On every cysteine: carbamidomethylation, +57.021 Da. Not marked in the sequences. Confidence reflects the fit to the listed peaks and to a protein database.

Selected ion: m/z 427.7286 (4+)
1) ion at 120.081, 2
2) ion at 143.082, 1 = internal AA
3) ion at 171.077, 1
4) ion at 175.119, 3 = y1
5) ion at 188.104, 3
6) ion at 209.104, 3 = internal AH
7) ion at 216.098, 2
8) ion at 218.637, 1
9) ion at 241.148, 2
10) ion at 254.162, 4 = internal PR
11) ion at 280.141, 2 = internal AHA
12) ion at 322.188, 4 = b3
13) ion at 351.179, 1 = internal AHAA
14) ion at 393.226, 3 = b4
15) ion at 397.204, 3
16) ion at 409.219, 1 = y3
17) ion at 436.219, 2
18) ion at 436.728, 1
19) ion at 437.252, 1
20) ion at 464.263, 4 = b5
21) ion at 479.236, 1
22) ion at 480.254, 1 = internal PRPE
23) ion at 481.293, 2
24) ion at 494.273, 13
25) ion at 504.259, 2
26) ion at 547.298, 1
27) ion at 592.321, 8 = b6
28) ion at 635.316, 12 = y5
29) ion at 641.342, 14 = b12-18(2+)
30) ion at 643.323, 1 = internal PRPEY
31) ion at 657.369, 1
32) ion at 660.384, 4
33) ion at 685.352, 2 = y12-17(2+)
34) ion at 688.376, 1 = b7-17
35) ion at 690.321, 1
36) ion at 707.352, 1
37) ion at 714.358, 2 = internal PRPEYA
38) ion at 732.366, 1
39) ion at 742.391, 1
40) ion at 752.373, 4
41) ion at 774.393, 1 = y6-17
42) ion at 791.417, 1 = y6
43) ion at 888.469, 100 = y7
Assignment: LAHAAQLDPRPEYAR
Conf.: 0.99
Modifications: none; Chemical formula: C75H118N24O22; Monoisotopic mass: 1706.8853 Da; Backbone bonds with an ion: 9 of 14; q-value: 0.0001; Neutral mass: 1706.885 Da; Order taken from the database: L1-H3, L7-D8, P11-E12, Y13-A14

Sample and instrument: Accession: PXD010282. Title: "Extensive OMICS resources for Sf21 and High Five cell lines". Species listed for the study: Spodoptera frugiperda and Trichoplusia ni. Recorded for this sample: strain: High Five; material: cells; extract: tryptic peptides, high pH reversed-phase prefractionated; method: MaxQuant Andromeda peak list, HCD FTMS. Protease for the digest: trypsin. The software merged each recognised isotope cluster into one peak at charge 1.